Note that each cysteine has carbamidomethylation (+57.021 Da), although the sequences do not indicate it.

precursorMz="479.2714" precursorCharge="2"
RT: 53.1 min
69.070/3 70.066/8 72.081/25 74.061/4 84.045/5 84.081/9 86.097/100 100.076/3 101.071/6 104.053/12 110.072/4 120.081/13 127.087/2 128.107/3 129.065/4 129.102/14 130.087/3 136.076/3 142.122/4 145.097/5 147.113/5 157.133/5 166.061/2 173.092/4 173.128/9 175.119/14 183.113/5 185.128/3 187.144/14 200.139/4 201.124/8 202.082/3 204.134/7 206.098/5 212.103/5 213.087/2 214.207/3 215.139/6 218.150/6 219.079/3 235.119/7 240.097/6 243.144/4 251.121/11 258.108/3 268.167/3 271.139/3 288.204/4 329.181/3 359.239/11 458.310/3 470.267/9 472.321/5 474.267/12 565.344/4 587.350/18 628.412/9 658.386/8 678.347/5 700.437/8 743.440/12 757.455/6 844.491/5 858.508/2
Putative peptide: QEILDAIR 99%
Chemical formula: C41H72N12O14
Monoisotopic mass: 956.5291 Da
Share of listed intensity explained: 39%
Bond coverage: 6 of 7
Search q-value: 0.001
Protein: VASP tetramerisation domain-containing protein (DPMN_089141, A0A9D4KW75)
Location: 82-89
Organism: Dreissena polymorpha
Precursor neutral mass: 956.528 Da
Stretches of unproven order: Q1-E2
Annotated peaks: 175.119 (y1), 288.204 (y2), 359.239 (y3), 474.267 (y4), 587.350 (y5), 700.437 (y6), 258.108 (b2), 240.097 (b2-H2O), 101.071 (a1), 470.267 (parent-H2O^2), 84.045 (immonium E-H2O), 86.097 (immonium L/I)

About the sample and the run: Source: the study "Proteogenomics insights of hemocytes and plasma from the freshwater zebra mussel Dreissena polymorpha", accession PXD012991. Taxon: Dreissena polymorpha. Protein cleavage by trypsin. The experiment used Q Exactive as its mass spectrometer.